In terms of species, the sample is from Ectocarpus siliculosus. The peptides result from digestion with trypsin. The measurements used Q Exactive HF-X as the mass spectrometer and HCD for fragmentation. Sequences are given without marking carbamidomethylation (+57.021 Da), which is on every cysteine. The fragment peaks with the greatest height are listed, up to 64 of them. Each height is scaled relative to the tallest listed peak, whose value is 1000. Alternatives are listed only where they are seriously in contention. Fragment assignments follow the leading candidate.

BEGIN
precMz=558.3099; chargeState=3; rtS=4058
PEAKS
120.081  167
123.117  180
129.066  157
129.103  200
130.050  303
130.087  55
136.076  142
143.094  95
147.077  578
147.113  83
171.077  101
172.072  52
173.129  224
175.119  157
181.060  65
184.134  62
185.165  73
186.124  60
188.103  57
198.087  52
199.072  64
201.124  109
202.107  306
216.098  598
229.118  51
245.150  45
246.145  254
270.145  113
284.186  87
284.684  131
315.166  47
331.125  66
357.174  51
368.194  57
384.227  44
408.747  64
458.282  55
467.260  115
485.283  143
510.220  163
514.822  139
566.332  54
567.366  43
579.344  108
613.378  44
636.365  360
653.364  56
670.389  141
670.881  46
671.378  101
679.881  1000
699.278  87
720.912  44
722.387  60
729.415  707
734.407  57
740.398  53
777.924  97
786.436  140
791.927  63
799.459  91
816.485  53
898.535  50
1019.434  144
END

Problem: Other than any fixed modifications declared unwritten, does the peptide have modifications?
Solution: No, nothing to report.

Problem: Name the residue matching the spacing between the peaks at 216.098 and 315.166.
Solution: The match is valine (V): gap 99.068, residue mass 99.068.

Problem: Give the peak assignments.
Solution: 173.129: int SL-CO | 175.119: y(1)+ | 188.103: a(2)+ | 198.087: b(2)-H2O+ | 199.072: b(2)-NH3+ | 201.124: int SL | 216.098: b(2)+ | 315.166: b(3)+ | 331.125: int SNE | 357.174: int NEL | 408.747: y(6)++ | 458.282: y(7)++ | 514.822: y(8)++ | 579.344: y(9)++ | 613.378: y(5)-NH3+ | 636.365: y(10)++ | 670.881: y(11)-H2O++ | 679.881: y(11)++ | 729.415: y(12)++ | 777.924: y(13)-NH3++ | 786.436: y(13)++ | 799.459: y(6)-NH3+ | 816.485: y(6)+ | 898.535: y(7)-NH3+

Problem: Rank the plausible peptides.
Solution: TNVSNELVWSLVRR, 99%

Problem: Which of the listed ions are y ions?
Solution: y1, y6, y7, y8, y9, y10, y11, y12 and y13.

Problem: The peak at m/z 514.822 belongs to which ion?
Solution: It is y(8)++ at m/z 514.822: the last 8 residues (LVWSLVRR), charge 2+.

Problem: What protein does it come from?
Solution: 60S ribosomal protein L28, putative (Esi_0168_0020, D8LGI5), residues 2 to 15.